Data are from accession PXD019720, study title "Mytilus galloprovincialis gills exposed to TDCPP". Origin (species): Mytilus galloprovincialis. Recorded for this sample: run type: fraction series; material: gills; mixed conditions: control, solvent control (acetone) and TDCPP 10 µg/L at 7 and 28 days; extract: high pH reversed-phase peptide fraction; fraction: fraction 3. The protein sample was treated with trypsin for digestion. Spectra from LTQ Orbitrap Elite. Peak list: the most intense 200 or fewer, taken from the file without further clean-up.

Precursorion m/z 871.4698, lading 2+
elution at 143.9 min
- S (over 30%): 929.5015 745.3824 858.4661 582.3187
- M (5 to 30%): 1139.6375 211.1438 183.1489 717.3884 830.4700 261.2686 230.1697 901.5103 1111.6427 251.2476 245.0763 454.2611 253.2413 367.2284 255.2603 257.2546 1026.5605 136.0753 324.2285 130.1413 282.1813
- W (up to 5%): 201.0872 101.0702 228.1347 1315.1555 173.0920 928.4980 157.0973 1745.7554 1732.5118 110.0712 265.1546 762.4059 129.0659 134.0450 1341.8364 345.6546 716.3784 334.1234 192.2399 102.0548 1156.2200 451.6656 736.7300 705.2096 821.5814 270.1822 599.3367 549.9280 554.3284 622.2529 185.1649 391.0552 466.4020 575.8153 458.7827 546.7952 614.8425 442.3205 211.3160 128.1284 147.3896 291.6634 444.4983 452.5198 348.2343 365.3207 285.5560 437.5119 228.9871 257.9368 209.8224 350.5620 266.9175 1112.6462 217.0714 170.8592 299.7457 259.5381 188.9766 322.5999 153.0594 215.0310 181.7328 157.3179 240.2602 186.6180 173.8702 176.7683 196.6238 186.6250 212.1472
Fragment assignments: 101.07: immonium Q; 102.05: immonium E; 110.07: immonium H; 128.13: tag reporter; 129.07: internal GA; 130.14: tag reporter; 134.05: y1; 136.08: immonium Y; 157.10: internal VG; 173.09: internal AE-CO; 183.15: internal PL-CO; 201.09: internal AE; 211.14: internal PL; 212.15: internal PL iso1; 228.13: internal VGA; 230.17: whole tag; 245.08: y2-H2O; 270.18: internal IVG; 282.18: internal LAP; 324.23: internal PLI; 334.12: y3; 367.23: b1; 454.26: b2; 554.33: a3; 582.32: b3; 716.38: y7; 717.39: a4; 745.38: b4; 830.47: a5; 858.47: b5; 901.51: a6; 929.50: b6; 1026.56: b7; 1111.64: a8; 1112.65: a8 iso1; 1139.64: b8
Rank 1: [TMT6plex]-HSQYLAPLIVGAED (prob. 99%)
Mods: a TMT 6/10/11-plex tag on the N-terminus; Theoretical neutral mass: 1740.9249 Da; Mass error: +0.1 ppm; Cleavages seen: 10 of 13; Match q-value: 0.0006; Protein match: Outer dense fiber protein 3 (MGAL_10B080979, A0A8B6DJ12); Location: 239-252; Stretches of unproven order: I9-G11, A12-E13